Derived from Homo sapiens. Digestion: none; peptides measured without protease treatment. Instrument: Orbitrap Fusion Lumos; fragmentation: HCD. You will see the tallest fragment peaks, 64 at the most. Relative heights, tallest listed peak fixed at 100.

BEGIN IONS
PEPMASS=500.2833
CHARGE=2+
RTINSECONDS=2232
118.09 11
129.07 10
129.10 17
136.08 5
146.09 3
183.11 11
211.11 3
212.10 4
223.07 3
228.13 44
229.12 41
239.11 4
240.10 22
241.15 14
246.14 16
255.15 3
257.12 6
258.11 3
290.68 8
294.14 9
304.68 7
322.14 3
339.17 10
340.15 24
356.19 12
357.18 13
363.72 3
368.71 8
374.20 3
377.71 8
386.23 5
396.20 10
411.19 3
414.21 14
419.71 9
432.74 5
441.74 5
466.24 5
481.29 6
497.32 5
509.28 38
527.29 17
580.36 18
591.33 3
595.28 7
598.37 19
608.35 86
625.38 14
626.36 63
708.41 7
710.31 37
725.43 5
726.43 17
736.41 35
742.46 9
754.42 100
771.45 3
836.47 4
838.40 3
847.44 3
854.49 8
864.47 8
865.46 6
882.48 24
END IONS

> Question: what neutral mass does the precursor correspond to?
Evaluating 2 × (m/z − 1.00728) gives 998.552 Da.

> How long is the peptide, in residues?
8 residues in total.

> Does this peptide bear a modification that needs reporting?
No modifications to list.

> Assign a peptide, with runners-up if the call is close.
EQRIVQQV (firm, 99%)

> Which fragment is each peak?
[(118.09, "y1"), (228.13, "y2-H2O"), (229.12, "y2-NH3"), (240.10, "b2-H2O"), (246.14, "y2"), (255.15, "b4-H2O++"), (257.12, "internal QQ"), (258.11, "b2"), (304.68, "b5-H2O++"), (356.19, "y3-H2O"), (357.18, "y3-NH3"), (368.71, "b6-H2O++"), (374.20, "y3"), (377.71, "b6++"), (396.20, "b3-H2O"), (414.21, "b3"), (432.74, "b7-H2O++"), (441.74, "b7++"), (497.32, "internal QRIV"), (509.28, "b4-H2O"), (527.29, "b4"), (598.37, "a5"), (608.35, "b5-H2O"), (626.36, "b5"), (725.43, "y6-NH3"), (726.43, "a6"), (736.41, "b6-H2O"), (742.46, "y6"), (754.42, "b6"), (854.49, "a7"), (864.47, "b7-H2O"), (865.46, "b7-NH3"), (882.48, "b7")]

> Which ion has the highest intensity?
The identity of the m/z 754.42 peak is b6: the first 6 residues (EQRIVQ), charge 1+.